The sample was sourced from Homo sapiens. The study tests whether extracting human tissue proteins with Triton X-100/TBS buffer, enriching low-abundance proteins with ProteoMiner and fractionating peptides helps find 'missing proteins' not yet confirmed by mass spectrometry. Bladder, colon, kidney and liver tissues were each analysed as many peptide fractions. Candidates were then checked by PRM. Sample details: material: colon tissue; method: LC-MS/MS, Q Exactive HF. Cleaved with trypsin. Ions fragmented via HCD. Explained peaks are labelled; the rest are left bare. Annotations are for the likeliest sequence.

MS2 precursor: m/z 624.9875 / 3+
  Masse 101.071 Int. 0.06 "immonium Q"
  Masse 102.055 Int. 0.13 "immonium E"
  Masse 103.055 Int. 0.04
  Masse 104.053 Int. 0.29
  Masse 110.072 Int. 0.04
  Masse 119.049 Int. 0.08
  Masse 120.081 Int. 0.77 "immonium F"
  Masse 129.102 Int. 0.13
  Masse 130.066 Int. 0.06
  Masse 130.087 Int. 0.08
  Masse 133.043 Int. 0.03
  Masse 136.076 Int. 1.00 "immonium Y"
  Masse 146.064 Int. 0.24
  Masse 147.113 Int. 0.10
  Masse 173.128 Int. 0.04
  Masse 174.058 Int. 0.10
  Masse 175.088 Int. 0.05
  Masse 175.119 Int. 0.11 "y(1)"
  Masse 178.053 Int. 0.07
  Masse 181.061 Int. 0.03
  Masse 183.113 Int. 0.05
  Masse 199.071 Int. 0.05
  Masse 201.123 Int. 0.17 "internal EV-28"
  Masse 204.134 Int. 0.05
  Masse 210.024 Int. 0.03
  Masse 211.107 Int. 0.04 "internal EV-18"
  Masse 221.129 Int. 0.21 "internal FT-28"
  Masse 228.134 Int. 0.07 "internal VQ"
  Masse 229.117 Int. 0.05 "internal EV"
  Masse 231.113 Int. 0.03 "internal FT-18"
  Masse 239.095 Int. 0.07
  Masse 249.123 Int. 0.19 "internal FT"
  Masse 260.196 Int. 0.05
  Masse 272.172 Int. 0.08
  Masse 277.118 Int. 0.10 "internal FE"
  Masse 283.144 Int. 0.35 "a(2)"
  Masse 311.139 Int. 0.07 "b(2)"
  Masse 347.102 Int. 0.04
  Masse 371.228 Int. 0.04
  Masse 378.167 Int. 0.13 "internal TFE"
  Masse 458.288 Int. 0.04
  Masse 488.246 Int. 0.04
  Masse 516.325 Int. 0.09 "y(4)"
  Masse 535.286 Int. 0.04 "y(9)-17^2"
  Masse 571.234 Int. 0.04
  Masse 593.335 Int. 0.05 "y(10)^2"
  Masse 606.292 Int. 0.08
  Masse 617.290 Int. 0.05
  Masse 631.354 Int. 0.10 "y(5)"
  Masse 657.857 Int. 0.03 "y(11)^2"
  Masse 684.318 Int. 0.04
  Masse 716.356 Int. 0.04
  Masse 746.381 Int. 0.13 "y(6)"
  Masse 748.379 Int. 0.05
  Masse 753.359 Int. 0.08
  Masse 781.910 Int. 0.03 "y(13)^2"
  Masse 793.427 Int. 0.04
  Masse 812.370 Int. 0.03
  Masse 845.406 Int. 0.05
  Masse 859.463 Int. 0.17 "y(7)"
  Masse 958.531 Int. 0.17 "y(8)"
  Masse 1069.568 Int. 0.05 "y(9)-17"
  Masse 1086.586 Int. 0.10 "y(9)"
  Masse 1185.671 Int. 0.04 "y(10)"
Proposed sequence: YFTFEVQVLDDKNVR
Estimated probability: 99%
Monoisotopic mass: 1871.9418 Da
Precursor mass error: -0.6 ppm
Backbone bonds with an ion: 10 of 14
Source protein: Cilia- and flagella-associated protein 20 (CFAP20, Q9Y6A4)
Protein's organism: Homo sapiens
Residues the ladder does not order: Y1-F2, T3-F4, K12-V14